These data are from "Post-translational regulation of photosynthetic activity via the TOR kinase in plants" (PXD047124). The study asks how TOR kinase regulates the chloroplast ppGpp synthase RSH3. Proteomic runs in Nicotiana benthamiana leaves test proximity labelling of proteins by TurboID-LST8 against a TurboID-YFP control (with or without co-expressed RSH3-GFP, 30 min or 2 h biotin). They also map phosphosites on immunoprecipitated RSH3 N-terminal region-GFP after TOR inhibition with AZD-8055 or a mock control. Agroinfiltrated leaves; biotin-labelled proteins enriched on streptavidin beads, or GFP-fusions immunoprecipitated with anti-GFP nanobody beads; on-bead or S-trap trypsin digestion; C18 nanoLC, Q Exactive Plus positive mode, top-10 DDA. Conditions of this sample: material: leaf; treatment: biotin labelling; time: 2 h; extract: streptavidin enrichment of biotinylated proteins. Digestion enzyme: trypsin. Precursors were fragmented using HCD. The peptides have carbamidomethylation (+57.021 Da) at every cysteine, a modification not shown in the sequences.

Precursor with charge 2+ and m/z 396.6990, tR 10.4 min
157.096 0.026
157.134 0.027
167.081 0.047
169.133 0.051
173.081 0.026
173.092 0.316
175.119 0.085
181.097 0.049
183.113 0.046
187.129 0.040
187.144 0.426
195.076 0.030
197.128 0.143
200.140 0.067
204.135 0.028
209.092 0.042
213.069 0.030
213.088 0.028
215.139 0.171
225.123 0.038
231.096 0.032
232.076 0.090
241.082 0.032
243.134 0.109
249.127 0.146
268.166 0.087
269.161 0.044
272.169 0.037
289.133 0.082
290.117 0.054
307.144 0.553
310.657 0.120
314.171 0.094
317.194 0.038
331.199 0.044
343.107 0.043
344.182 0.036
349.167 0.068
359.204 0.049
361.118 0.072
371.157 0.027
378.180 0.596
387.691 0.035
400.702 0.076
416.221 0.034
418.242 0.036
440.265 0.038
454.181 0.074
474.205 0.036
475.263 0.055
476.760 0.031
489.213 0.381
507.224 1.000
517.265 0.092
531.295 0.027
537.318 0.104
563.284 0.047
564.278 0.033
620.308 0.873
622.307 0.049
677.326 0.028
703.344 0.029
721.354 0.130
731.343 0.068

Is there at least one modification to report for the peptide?
Modifications to report: none.

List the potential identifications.
ATIEACK (almost certain)

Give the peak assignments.
y4+ 507.224
y5+ 620.308
y3+ 378.180
y2+ 307.144
int(TI-CO) 187.144
y4-H2O+ 489.213
b2+ 173.092
int(TI) 215.139
int(TI-H2O) 197.128
y6+ 721.354
y5++ 310.657
int(IE) 243.134
int(IEA) 314.171
int(AC) 232.076
b3-H2O+ 268.166
y2-H2O+ 289.133
int(EAC) 361.118
y2-NH3+ 290.117
int(EAC-H2O) 343.107
int(IE-H2O) 225.123
int(TIE) 344.182
int(IEAC) 474.205
prec-H2O++ 387.691
y6-H2O+ 703.344